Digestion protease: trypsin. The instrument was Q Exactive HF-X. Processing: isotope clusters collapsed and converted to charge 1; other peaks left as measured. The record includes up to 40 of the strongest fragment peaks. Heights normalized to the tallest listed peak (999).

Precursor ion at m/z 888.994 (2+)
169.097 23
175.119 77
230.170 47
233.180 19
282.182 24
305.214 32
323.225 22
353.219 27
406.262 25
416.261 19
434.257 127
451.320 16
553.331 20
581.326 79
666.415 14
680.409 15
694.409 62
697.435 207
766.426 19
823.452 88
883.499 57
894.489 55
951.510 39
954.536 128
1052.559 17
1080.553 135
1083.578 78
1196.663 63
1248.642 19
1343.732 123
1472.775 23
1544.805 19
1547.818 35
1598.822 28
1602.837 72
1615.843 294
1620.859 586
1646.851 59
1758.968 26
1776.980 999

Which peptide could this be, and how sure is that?
(tmtpro)-EFLEAGEPALAVAR - 99%

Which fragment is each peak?
y1 at 175.119 | int(PAL) at 282.182 | cleaved tag at 305.214 | int(PALA) at 353.219 | a1 at 406.262 | y4 at 416.261 | b1 at 434.257 | a2 at 553.331 | b2 at 581.326 | a3 at 666.415 | y7-NH3 at 680.409 | b3 at 694.409 | y7 at 697.435 | b4 at 823.452 | y9 at 883.499 | b5 at 894.489 | b6 at 951.510 | y10 at 954.536 | a7 at 1052.559 | b7 at 1080.553 | y11 at 1083.578 | y12 at 1196.663 | b9 at 1248.642 | y13 at 1343.732 | p at 1776.980